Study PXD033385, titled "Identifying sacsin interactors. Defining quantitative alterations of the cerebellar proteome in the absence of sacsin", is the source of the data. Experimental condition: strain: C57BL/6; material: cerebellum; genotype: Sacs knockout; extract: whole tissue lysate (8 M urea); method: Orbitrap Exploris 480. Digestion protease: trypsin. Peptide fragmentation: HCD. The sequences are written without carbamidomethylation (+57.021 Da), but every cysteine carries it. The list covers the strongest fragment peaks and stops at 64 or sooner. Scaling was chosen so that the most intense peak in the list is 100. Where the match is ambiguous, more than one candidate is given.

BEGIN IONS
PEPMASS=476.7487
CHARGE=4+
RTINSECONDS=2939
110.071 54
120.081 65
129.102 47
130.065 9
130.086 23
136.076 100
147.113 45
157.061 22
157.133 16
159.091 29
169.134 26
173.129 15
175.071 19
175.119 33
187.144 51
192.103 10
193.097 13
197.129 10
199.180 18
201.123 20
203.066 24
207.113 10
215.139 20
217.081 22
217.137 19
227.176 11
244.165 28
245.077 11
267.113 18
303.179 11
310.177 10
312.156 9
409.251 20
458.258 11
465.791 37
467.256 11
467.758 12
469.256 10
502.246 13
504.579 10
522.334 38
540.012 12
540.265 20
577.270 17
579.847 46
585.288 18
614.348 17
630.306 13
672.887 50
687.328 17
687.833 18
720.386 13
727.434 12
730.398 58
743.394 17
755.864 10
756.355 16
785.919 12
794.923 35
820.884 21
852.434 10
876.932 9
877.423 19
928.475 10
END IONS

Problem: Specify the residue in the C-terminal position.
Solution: That is arginine (R).

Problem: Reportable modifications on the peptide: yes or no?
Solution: Nope.

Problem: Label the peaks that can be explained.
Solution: imm(H) = 110.07; imm(W) = 159.09; a2 = 173.13; y1 = 175.12; b2 = 201.12; y6++ = 409.25; y7++ = 465.79; y8++ = 522.33; y9++ = 579.85; y10++ = 672.89; y11++ = 730.40; y12-H2O++ = 785.92; y12++ = 794.92; y13++ = 852.43

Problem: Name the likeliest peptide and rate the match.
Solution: ISDEDWDIIHRVHLR
Assignment confidence: 0.99

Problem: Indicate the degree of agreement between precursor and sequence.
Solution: Theory gives m/z 476.7498; the error is then -2.3 ppm.

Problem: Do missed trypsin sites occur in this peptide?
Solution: The chain stayed uncut after R11, which makes 1.

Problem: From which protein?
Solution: Peroxisomal multifunctional enzyme type 2 (HSD17B4, P51659, Homo sapiens), residues 111 to 125 (not unique: other genes encoding it, 1).